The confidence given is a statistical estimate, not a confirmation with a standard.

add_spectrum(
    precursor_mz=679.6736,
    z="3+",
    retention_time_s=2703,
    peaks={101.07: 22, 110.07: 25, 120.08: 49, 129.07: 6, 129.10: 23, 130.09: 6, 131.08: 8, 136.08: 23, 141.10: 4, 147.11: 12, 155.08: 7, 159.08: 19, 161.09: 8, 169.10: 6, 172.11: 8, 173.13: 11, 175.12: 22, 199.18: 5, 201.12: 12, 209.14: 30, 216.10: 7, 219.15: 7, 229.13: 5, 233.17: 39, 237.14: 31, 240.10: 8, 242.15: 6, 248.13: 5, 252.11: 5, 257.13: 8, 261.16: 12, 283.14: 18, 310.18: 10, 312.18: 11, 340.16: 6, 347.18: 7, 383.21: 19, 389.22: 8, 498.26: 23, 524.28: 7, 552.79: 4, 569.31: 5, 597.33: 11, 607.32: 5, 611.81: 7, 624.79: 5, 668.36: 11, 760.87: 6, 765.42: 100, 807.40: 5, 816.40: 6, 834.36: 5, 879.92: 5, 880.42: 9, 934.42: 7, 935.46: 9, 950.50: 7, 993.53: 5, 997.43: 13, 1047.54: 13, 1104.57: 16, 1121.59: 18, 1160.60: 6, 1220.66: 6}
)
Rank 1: FLQQSQNSGPGQPAVWHR
Est. probability: 99%
Formula: C90H133N29O26 | Theoretical neutral mass: 2035.9977 Da | Mass error: +0.6 ppm | Backbone bonds with an ion: 12 of 17 | From protein: 26S proteasome non-ATPase regulatory subunit 13 (PSMD13, Q9UNM6) | Location: 7-24 | Species: Homo sapiens | Observed mass: 2035.999 Da | Order not shown by the fragments: F1-L2, S5-S8, G11-Q12
Marked peaks: 101.07 (immonium Q), 110.07 (immonium H), 120.08 (immonium F), 141.10 (int. PA-CO), 155.08 (int. GP), 169.10 (int. PA), 175.12 (y1), 216.10 (int. QS), 229.13 (int. QQ-CO), 233.17 (a2), 242.15 (int. LQ), 257.13 (int. QQ), 261.16 (b2), 283.14 (int. PGQ), 312.18 (y2), 340.16 (int. GPGQ), 383.21 (y6++), 389.22 (b3), 498.26 (y3), 524.28 (y9++), 552.79 (y10++), 597.33 (y4), 668.36 (y5), 760.87 (y14++), 765.42 (y6), 816.40 (y15-NH3++), 879.92 (y16-H2O++), 880.42 (y16-NH3++), 950.50 (y8), 1047.54 (y9), 1104.57 (y10)

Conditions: The sample analysed here came from Homo sapiens. Recorded for this sample: material: bladder tissue; method: LC-MS/MS, Q Exactive HF. Spectra were acquired by HCD fragmentation.